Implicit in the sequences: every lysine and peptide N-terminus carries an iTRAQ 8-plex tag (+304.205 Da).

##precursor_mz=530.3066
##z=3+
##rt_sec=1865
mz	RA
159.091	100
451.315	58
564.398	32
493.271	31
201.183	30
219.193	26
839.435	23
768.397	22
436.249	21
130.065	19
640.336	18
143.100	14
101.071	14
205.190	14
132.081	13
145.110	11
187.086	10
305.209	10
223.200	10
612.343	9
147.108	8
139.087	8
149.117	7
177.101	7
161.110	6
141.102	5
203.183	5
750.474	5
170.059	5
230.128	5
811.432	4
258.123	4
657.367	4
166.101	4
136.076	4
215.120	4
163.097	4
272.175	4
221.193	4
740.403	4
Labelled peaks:
451.315	y1
564.398	y2
750.474	y3
436.249	b1
493.271	b2
640.336	b3
768.397	b4
839.435	b5
612.343	a3
740.403	a4
230.128	int AW-CO
258.123	int AW
101.071	Q immonium
159.091	W immonium
305.209	whole tag
Peptide: MGFQAWLK - 99%
Calculated mass: 1587.9057 Da
Error: -4.8 ppm
Matched intensity: 61%
Bond coverage: 7 of 7
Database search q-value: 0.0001
Order not shown by the fragments: none

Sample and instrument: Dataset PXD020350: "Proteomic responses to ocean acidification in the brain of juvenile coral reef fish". The sample analysed here came from Acanthochromis polyacanthus. Recorded for this sample: material: whole brain; time: juvenile, 5 weeks old; extract: protein, tryptic peptides, SCX fractionated; mixed channels: control and elevated CO2 (short-term, long-term, inter-generational) for sensitive and tolerant parental phenotypes. The digesting enzyme was trypsin. The measurements were made on Q Exactive HF.